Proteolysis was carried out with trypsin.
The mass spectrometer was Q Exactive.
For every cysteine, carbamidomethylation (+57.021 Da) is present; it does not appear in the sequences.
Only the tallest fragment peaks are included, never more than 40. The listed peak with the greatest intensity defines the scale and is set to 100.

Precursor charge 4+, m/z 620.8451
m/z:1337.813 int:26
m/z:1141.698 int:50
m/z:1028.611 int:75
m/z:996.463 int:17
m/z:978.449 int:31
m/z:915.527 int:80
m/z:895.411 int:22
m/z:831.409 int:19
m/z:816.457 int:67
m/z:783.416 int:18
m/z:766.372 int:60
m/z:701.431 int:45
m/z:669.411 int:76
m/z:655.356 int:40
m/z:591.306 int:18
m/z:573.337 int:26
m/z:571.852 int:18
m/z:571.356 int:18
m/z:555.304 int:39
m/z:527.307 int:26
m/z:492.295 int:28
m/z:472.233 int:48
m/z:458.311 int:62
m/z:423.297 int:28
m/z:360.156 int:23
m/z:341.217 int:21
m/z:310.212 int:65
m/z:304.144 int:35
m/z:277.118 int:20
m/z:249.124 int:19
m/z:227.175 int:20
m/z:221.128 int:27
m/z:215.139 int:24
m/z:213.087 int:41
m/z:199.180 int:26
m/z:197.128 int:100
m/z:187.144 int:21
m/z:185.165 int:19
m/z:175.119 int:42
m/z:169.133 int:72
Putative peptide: RM(+15.99)PAFFETFPVILVDKDGIIR
Reliability: 99%
Modifications: oxidation on M2 | Molecular formula: C116H182N28O30S | Mass error: +8.7 ppm | Intensity explained: 80% | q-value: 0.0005
Ions assigned:
m/z:1337.813 int:26 annotation:y12
m/z:1141.698 int:50 annotation:y10
m/z:1028.611 int:75 annotation:y9
m/z:996.463 int:17 annotation:b8
m/z:978.449 int:31 annotation:b8-H2O
m/z:915.527 int:80 annotation:y8
m/z:895.411 int:22 annotation:b7
m/z:831.409 int:19 annotation:?
m/z:816.457 int:67 annotation:y7
m/z:783.416 int:18 annotation:b13^2
m/z:766.372 int:60 annotation:b6
m/z:701.431 int:45 annotation:y6
m/z:669.411 int:76 annotation:y12^2
m/z:655.356 int:40 annotation:?
m/z:591.306 int:18 annotation:?
m/z:573.337 int:26 annotation:y5
m/z:571.852 int:18 annotation:?
m/z:571.356 int:18 annotation:y10^2
m/z:555.304 int:39 annotation:b5-CH4SO
m/z:527.307 int:26 annotation:?
m/z:492.295 int:28 annotation:?
m/z:472.233 int:48 annotation:b4
m/z:458.311 int:62 annotation:y4
m/z:423.297 int:28 annotation:internal PVIL
m/z:360.156 int:23 annotation:?
m/z:341.217 int:21 annotation:?
m/z:310.212 int:65 annotation:internal PVI
m/z:304.144 int:35 annotation:b2
m/z:277.118 int:20 annotation:internal FE
m/z:249.124 int:19 annotation:internal TF
m/z:227.175 int:20 annotation:internal IL
m/z:221.128 int:27 annotation:internal TF-CO
m/z:215.139 int:24 annotation:?
m/z:213.087 int:41 annotation:?
m/z:199.180 int:26 annotation:internal IL-CO
m/z:197.128 int:100 annotation:internal PV
m/z:187.144 int:21 annotation:?
m/z:185.165 int:19 annotation:?
m/z:175.119 int:42 annotation:y1
m/z:169.133 int:72 annotation:internal PV-CO